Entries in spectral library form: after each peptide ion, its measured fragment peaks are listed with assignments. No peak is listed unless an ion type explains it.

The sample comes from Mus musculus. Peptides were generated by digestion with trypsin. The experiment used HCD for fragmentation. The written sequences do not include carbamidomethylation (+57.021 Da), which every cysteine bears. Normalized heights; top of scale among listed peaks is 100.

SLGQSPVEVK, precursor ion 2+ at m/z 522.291
[
129.103; I=3 y1-H2O
130.086; I=3 y1-NH3
147.113; I=6 y1
169.134; I=3 internal-PV-CO
173.129; I=100 a2
186.087; I=3 internal-GQ
197.129; I=6 internal-PV
201.124; I=19 b2
240.133; I=2 b3-H2O
246.181; I=9 y2
258.146; I=2 b3
273.118; I=2 internal-GQS
284.161; I=5 internal-SPV
286.180; I=2 y5 2+
299.170; I=2 internal-LGQ
326.172; I=10 internal-PVE
357.216; I=6 y3-H2O
375.224; I=7 y3
384.716; I=2 y7-H2O 2+
413.204; I=10 internal-SPVE
425.241; I=6 internal-PVEV
571.347; I=28 y5
640.367; I=12 y6-H2O
658.378; I=40 y6
769.418; I=5 y7-NH3
786.433; I=4 y7
825.452; I=3 y8-H2O
843.458; I=75 y8
]
Assignment confidence: 0.99

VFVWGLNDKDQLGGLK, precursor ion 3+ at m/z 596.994
[
120.081; I=71 immonium F
129.102; I=14 y1-H2O
130.086; I=6 y1-NH3
147.113; I=12 y1
159.091; I=22 immonium W
219.150; I=100 a2
244.108; I=9 internal-WG
247.144; I=61 b2
258.160; I=11 internal-VW-CO
286.155; I=9 internal-VW
317.221; I=14 y3
343.176; I=17 internal-VWG
374.241; I=20 y4
487.326; I=11 y5
490.250; I=9 internal-FVWG
544.289; I=11 y10 2+
615.386; I=25 y6
629.348; I=37 y12 2+
629.845; I=38 y12 2+ iso1
713.874; I=13 y13-NH3 2+
722.385; I=90 y13 2+
730.413; I=26 y7
771.916; I=26 y14 2+
772.421; I=28 y14 2+ iso1
858.505; I=17 y8
973.532; I=21 y9
1087.576; I=24 y10
1257.688; I=35 y12
]
Assignment confidence: 0.99

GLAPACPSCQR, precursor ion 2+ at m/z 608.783
[
141.103; I=12 internal-AP-CO
169.098; I=13 internal-AP
171.113; I=18 b2
329.130; I=22 internal-PAC
404.166; I=20 y6 2+
488.211; I=22 y8 2+
647.293; I=100 y5
807.322; I=48 y6
878.365; I=38 y7
975.411; I=46 y8
]
Assignment confidence: 0.99